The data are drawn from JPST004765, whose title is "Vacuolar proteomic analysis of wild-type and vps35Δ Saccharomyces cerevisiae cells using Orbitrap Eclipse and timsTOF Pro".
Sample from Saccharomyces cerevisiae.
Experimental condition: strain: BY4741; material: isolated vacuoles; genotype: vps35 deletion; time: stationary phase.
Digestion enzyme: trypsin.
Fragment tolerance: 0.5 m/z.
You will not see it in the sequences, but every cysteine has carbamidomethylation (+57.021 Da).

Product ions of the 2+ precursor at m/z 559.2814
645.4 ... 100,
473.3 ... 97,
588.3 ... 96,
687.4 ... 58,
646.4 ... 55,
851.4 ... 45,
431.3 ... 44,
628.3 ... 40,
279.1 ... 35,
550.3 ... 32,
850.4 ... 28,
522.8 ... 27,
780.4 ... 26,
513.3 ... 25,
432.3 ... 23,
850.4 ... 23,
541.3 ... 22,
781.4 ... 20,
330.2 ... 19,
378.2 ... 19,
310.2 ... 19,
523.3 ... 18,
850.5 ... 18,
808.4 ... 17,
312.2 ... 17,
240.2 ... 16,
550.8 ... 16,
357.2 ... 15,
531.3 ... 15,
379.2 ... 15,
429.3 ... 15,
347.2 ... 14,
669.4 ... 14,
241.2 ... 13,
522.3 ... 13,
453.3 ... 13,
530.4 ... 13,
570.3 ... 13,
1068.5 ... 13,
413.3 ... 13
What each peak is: 310.2 y3 | 473.3 y4 | 588.3 y5 | 645.4 y6 | 530.4 b5 | 808.4 b7 | 570.3 y5-H2O | 550.3 precursor-H2O^2 | 646.4 y6 13C
Best match: VIFLGDYAYG (very low)